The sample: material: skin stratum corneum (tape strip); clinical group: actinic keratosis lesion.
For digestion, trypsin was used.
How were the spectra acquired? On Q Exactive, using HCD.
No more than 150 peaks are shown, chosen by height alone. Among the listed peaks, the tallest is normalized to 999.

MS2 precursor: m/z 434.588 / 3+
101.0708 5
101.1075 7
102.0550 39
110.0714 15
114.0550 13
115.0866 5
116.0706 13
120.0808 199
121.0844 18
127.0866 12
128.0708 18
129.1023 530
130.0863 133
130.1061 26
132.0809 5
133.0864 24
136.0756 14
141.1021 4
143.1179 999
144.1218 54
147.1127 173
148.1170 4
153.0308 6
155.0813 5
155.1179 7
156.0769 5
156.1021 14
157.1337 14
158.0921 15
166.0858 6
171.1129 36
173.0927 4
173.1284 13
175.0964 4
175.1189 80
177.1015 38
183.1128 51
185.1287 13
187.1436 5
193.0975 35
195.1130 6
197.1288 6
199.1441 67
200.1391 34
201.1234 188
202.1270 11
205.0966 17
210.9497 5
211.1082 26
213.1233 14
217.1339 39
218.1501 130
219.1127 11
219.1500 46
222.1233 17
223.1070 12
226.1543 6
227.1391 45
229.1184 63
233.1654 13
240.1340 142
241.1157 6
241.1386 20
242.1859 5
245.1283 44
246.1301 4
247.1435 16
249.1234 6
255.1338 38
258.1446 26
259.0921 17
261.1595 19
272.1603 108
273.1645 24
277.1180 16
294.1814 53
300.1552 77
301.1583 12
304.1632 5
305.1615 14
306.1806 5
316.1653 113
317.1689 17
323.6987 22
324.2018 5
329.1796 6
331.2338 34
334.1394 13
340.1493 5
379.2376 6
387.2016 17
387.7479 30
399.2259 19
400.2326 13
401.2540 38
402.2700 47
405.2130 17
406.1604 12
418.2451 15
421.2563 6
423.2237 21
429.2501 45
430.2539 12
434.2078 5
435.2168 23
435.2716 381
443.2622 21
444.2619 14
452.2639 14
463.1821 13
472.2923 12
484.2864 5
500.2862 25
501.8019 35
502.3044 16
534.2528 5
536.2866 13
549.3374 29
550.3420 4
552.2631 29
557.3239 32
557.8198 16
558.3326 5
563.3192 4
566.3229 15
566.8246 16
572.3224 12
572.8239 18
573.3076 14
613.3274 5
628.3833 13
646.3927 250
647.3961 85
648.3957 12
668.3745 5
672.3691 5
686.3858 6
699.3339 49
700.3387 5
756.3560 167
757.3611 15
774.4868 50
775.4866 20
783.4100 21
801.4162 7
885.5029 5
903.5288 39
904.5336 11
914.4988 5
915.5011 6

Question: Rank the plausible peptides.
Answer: [Carbamidomethyl]-IEVEKPFAIAK, fairly high

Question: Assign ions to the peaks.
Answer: 101.1075 (immonium K), 102.0550 (immonium E), 120.0808 (immonium F), 121.0844 (immonium F isotope), 129.1023 (y1-H2O), 130.0863 (y1-NH3), 130.1061 (y1-H2O isotope), 143.1179 (a1), 144.1218 (a1 isotope), 147.1127 (y1), 148.1170 (y1 isotope), 157.1337 (int(AI-CO)), 171.1129 (b1), 185.1287 (int(AI)), 200.1391 (y2-H2O), 201.1234 (y2-NH3), 202.1270 (y2-NH3 isotope), 211.1082 (int(EV-H2O)), 217.1339 (int(PF-CO)), 218.1501 (y2), 219.1127 (int(FA)), 226.1543 (int(KP)), 229.1184 (int(EV)), 240.1340 (int(EK-H2O)), 241.1386 (int(EK-H2O) isotope), 245.1283 (int(PF)), 246.1301 (int(PF) isotope), 258.1446 (int(EK)), 272.1603 (a2), 273.1645 (a2 isotope), 300.1552 (b2), 301.1583 (b2 isotope), 316.1653 (int(PFA)), 317.1689 (int(PFA) isotope), 323.6987 (y6++), 324.2018 (y6++ isotope), 331.2338 (y3), 379.2376 (y7-NH3++), 387.7479 (y7++), 399.2259 (b3), 402.2700 (y4), 429.2501 (int(PFAI)), 430.2539 (int(PFAI) isotope), 443.2622 (y8-H2O++), 444.2619 (int(KPFA)), 452.2639 (y8++), 500.2862 (int(PFAIA)), 501.8019 (y9++), 502.3044 (y9++ isotope), 549.3374 (y5), 550.3420 (y5 isotope), 557.3239 (y10-H2O++), 566.3229 (y10++), 566.8246 (y10++ isotope), 646.3927 (y6), 647.3961 (y6 isotope), 648.3957 (y6 2nd isotope), 774.4868 (y7), 775.4866 (y7 isotope), 903.5288 (y8), 904.5336 (y8 isotope)

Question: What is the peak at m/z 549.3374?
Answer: mz=549.3374; ion=y5; description=the last 5 residues (FAIAK), charge 1+